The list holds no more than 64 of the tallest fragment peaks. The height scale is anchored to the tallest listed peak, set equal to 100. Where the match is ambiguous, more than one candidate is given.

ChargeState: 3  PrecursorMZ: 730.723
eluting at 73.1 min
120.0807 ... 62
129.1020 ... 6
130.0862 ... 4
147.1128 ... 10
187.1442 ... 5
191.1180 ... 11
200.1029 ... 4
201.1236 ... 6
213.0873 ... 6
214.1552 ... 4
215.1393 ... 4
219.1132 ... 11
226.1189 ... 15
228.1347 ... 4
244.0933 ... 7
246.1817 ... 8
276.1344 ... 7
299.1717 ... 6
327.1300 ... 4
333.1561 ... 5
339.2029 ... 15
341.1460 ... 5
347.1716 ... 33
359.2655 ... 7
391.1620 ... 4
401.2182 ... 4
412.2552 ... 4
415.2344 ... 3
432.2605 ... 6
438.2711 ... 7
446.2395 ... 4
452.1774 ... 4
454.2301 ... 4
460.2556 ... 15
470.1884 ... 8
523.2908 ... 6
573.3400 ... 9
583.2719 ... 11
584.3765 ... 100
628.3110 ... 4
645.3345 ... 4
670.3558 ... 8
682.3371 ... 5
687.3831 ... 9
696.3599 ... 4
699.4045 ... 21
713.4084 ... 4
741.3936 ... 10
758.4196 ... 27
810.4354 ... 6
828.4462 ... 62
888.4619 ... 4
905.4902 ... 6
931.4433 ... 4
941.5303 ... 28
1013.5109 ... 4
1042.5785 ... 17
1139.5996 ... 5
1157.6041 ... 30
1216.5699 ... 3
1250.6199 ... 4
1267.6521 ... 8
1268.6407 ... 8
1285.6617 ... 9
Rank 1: FAQILNAFQDTIEDPQIVK
Est. probability: 99%
Could also be: none found
Mods: none; Explained intensity: 90%; Cleavages seen: 16 of 18; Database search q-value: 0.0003; Observed mass: 2189.147 Da
Fragment annotation: y5 = 584.3765, y7 = 828.4462, immonium F = 120.0807, b3 = 347.1716, y10 = 1157.6041, y8 = 941.5303, b7 = 758.4196, y6 = 699.4045, y9 = 1042.5785, b4 = 460.2556, internal PQI = 339.2029, internal PQ = 226.1189, b2 = 219.1132, a2 = 191.1180, y1 = 147.1128, b7-NH3 = 741.3936, b6 = 687.3831, b5 = 573.3400, y11 = 1285.6617, y11-NH3 = 1268.6407, y2 = 246.1817, y11-H2O = 1267.6521, internal EDPQ = 470.1884, b6-NH3 = 670.3558, internal PQIV = 438.2711, y3 = 359.2655, internal FQ = 276.1344, internal QD = 244.0933, internal DP = 213.0873, a4 = 432.2605, y1-H2O = 129.1020, b8 = 905.4902, internal LNA = 299.1717, y7-H2O = 810.4354, internal TI-CO = 187.1442, internal NAF = 333.1561, internal DPQ = 341.1460, y10-H2O = 1139.5996, b8-NH3 = 888.4619, internal LN = 228.1347, internal FQD = 391.1620, internal AQ = 200.1029, internal TI = 215.1393, internal LNAF = 446.2395, y1-NH3 = 130.0862, internal DPQI = 454.2301, internal ILNA = 412.2552

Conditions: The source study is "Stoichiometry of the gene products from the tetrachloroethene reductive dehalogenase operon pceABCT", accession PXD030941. The peptides come from proteins digested with trypsin. Acquired on Orbitrap Exploris 480.